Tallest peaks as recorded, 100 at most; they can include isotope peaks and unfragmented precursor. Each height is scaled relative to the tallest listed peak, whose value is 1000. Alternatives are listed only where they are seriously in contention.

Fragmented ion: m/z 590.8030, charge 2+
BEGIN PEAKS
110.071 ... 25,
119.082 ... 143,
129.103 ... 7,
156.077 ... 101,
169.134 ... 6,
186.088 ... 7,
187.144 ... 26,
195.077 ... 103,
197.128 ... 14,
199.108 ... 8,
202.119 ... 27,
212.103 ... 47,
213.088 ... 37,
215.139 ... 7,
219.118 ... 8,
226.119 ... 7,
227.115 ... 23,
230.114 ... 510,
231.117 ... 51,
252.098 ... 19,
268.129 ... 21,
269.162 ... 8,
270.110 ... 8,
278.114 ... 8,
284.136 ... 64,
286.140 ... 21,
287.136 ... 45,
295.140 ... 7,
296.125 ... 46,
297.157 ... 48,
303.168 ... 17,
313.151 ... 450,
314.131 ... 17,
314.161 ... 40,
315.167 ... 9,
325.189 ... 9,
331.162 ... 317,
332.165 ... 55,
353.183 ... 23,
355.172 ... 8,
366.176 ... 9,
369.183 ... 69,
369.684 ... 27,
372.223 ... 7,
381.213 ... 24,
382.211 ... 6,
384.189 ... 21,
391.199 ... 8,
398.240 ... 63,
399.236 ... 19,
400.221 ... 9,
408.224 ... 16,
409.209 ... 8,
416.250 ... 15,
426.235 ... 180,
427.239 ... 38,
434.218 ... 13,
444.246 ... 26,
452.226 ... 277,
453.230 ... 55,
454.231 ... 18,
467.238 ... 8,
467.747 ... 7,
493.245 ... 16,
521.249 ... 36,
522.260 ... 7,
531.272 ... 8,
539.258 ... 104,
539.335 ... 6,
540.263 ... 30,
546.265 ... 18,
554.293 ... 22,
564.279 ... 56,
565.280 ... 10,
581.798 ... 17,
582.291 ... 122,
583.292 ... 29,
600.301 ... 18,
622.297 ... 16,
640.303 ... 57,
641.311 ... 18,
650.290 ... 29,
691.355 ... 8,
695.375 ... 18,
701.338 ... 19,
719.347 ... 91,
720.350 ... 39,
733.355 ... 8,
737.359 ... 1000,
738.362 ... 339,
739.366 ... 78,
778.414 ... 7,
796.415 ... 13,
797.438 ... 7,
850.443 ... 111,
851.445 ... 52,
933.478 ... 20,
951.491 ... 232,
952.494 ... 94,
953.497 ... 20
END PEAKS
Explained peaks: 110.07 = imm(H) | 156.08 = y_1 | 187.14 = internal TL-CO | 197.13 = internal TL-H2O | 199.11 = internal PT | 202.12 = a_2 | 212.10 = b_2-H2O | 213.09 = b_2-NH3 | 215.14 = internal TL | 226.12 = internal PAG | 227.12 = y_2 | 230.11 = b_2 | 231.12 = b_2 isotope | 268.13 = internal PTS-H2O | 284.14 = y_3 | 286.14 = internal PTS | 297.16 = internal PAGA | 303.17 = a_3 | 313.15 = b_3-H2O | 314.13 = b_3-NH3 | 331.16 = b_3 | 332.17 = b_3 isotope | 355.17 = y_4 | 369.18 = y_8^2+ | 369.68 = y_8^2+ isotope | 416.25 = a_4 | 426.24 = b_4-H2O | 427.24 = b_4-H2O isotope | 444.25 = b_4 | 452.23 = y_5 | 453.23 = y_5 isotope | 454.23 = internal PTSPA | 521.25 = y_6-H2O | 531.27 = y_11-H2O^2+ | 539.26 = y_6 | 540.26 = y_6 isotope | 581.80 = precursor-H2O^2+ | 582.29 = precursor-NH3^2+ | 622.30 = y_7-H2O | 640.30 = y_7 | 641.31 = y_7 isotope | 719.35 = y_8-H2O | 720.35 = y_8-H2O isotope | 737.36 = y_8 | 738.36 = y_8 isotope | 739.37 = y_8 2nd isotope | 850.44 = y_9 | 851.45 = y_9 isotope | 933.48 = y_10-H2O | 951.49 = y_10 | 952.49 = y_10 isotope | 953.50 = y_10 2nd isotope
Proposed peptide: TQTLPTSPAGAH (very high, 99%)
Elemental formula: C50H81N15O18
Calculated monoisotopic mass: 1179.5884 Da
Error: +2.6 ppm
Intensity explained: 84%
Cleavages seen: 10 of 11
From protein: von Willebrand factor C and EGF domain-containing protein (VWCE, Q96DN2)
Precursor neutral mass: 1179.591 Da

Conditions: The sample material stems from Homo sapiens. Note that fragmentation was by HCD.